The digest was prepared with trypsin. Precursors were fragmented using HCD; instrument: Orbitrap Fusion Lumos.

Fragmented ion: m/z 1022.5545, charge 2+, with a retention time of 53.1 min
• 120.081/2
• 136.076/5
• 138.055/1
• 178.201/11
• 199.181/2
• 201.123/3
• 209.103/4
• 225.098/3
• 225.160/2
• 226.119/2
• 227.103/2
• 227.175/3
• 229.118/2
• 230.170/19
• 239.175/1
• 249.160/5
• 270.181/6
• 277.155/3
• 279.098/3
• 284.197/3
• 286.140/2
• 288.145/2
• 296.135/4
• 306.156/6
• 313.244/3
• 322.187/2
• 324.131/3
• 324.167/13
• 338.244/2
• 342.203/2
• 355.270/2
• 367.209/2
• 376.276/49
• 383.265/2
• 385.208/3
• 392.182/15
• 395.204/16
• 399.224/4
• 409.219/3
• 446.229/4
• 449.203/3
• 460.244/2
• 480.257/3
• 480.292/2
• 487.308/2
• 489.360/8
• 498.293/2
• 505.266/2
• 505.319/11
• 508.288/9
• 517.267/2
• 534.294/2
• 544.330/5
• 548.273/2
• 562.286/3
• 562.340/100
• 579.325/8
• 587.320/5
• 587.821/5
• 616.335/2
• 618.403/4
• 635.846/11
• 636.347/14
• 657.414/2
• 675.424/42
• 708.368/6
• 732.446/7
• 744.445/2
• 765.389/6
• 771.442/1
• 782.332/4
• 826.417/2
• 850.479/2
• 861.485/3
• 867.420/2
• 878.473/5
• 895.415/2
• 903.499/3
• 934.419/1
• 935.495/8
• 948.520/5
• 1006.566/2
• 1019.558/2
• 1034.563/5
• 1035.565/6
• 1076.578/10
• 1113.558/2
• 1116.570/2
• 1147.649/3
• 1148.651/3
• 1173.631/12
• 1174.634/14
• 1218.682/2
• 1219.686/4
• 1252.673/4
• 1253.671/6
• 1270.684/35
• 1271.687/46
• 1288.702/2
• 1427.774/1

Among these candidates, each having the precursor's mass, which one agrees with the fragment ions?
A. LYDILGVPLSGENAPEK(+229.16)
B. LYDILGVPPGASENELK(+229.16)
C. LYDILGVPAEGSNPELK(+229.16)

Choose B, LYDILGVPPGASENELK(+229.16). Count of matched b and y ions: 9 for A, 15 for B and 10 for C.

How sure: good, 90%
Fragment matches: 376.28 [y1], 489.36 [y2], 618.40 [y3], 732.45 [y4], 861.49 [y5], 948.52 [y6], 1019.56 [y7], 1076.58 [y8], 1173.63 [y9], 587.32 [y9(2+)], 1270.68 [y10], 635.85 [y10(2+)], 277.16 [b2], 392.18 [b3], 505.27 [b4], 1252.67 [y10-18], 249.16 [a2], 226.12 [PGA internal], 270.18 [LGV internal], 284.20 [ILG internal], 342.20 [DIL internal], 383.27 [ILGV internal], 399.22 [DILG internal], 136.08 [Imm-Y], 230.17 [tag ion], 587.82 [y9(2+) iso1], 636.35 [y10(2+) iso1], 1174.63 [y9 iso1], 1253.67 [y10-18 iso1], 1271.69 [y10 iso1]